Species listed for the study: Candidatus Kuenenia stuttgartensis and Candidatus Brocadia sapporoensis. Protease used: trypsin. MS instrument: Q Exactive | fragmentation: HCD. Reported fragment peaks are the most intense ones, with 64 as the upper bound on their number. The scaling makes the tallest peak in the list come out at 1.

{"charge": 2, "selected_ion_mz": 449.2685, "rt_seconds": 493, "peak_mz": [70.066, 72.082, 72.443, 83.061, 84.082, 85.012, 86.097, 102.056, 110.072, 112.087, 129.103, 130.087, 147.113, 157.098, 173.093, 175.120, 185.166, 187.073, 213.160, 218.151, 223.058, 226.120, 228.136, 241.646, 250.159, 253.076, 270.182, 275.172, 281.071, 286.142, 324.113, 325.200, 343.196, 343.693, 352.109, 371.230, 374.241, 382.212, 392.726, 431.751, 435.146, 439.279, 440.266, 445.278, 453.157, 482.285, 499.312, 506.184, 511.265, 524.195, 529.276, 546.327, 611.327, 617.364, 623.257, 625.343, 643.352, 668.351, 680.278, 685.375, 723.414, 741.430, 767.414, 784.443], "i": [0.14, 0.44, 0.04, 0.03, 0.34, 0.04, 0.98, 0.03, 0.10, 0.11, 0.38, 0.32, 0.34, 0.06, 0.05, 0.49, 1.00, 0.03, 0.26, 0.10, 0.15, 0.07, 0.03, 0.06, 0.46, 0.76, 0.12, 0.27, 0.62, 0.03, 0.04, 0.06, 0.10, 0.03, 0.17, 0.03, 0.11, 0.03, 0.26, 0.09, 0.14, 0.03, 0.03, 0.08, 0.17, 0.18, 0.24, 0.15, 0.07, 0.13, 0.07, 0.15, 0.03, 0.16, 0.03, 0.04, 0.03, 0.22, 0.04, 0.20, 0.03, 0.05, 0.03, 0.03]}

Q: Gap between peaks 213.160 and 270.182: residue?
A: Observed 57.022, residue mass 57.021, matched to glycine (G).

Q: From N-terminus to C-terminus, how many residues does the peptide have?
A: 8 amino acid residues.

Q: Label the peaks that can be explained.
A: y1 +R = 175.12, y4 +PAR = 499.31, y4++ = 250.16, y6 +GE = 685.38, y7 +V = 784.44, y7++ = 392.73, b2 +LV = 213.16, b3 +G = 270.18, b7 = 723.41, y4-NH3 = 482.29, y4-NH3++ = 241.65, y5-NH3 = 611.33, y6-NH3 = 668.35, y7-NH3 = 767.41, a2 = 185.17, prec-H2O++ = 440.27, int VG-CO = 129.10, int VG = 157.10, int GE = 187.07, int VGE = 286.14, int PAR = 325.20, immonium P = 70.07, immonium V = 72.08, immonium L/I = 86.10, immonium E = 102.06, immonium R-NH3 = 112.09

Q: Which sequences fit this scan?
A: LVGEPARR
Est. probability: 0.99

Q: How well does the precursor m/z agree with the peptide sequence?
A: With a calculated m/z of 449.2669, the error comes to +3.6 ppm.